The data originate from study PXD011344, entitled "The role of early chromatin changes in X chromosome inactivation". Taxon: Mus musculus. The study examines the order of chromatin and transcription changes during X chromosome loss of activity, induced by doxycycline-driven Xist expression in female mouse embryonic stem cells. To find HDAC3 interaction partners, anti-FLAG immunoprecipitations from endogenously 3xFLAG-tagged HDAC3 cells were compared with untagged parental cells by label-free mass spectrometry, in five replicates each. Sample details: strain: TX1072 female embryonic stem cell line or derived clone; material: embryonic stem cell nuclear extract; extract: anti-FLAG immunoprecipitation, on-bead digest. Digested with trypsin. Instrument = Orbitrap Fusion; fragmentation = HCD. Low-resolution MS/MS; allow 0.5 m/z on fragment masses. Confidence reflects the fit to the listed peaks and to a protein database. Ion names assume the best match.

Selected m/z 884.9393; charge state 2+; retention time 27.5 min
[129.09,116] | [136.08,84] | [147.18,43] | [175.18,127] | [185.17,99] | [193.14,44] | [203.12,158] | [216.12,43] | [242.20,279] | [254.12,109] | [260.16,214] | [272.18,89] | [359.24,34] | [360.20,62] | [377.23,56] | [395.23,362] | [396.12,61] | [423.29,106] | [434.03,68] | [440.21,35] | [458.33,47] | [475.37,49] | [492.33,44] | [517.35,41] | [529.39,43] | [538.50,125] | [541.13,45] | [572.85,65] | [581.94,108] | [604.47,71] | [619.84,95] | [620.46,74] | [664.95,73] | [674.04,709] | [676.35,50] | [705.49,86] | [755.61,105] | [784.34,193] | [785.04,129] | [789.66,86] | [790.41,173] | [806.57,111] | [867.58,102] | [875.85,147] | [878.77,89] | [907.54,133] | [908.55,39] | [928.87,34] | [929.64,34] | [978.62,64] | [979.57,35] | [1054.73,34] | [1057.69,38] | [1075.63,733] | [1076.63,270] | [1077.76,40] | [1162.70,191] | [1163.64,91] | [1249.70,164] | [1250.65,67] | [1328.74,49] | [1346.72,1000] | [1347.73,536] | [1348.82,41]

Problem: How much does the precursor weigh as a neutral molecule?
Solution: Evaluating 2 × (m/z − 1.00728) gives 1767.864 Da.

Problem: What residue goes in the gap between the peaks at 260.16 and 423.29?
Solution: The gap equals 163.13 and corresponds to tyrosine (Y), which has a residue mass of 163.06.

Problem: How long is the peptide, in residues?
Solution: Residue count: 18.

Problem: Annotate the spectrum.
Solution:
m/z 359.24: y3+ +ALR
m/z 517.35: y5+ +GT
m/z 604.47: y6+ +S
m/z 705.49: y7+ +T
m/z 806.57: y8+ +T
m/z 907.54: y9+ +T
m/z 978.62: y10+ +A
m/z 1075.63: y11+ +P
m/z 538.50: y11++
m/z 1162.70: y12+ +S
m/z 581.94: y12++
m/z 1249.70: y13+ +S
m/z 1346.72: y14+ +P
m/z 674.04: y14++
m/z 755.61: y15++ +Y
m/z 203.12: b2+ +TT
m/z 260.16: b3+ +G
m/z 423.29: b4+ +Y
m/z 1057.69: y11-H2O+
m/z 529.39: y11-H2O++
m/z 572.85: y12-H2O++
m/z 1328.74: y14-H2O+
m/z 664.95: y14-H2O++
m/z 185.17: b2-H2O+
m/z 242.20: b3-H2O+
m/z 676.35: b7-H2O+
m/z 395.23: a4+
m/z 492.33: a5+
m/z 175.18: y1+ or a2+
m/z 875.85: precursor-H2O++
m/z 136.08: Imm-Y
m/z 908.55: y9+ iso1
m/z 979.57: y10+ iso1
m/z 1076.63: y11+ iso1
m/z 1163.64: y12+ iso1
m/z 1250.65: y13+ iso1
m/z 1347.73: y14+ iso1

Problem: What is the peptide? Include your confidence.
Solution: TTGYPSSPATTTSGTALR
Confidence: 99%

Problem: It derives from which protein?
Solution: Chromodomain-helicase-DNA-binding protein 8 (Chd8, Q09XV5), residues 2514 to 2531.

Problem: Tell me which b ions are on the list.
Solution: b2, b3 and b4.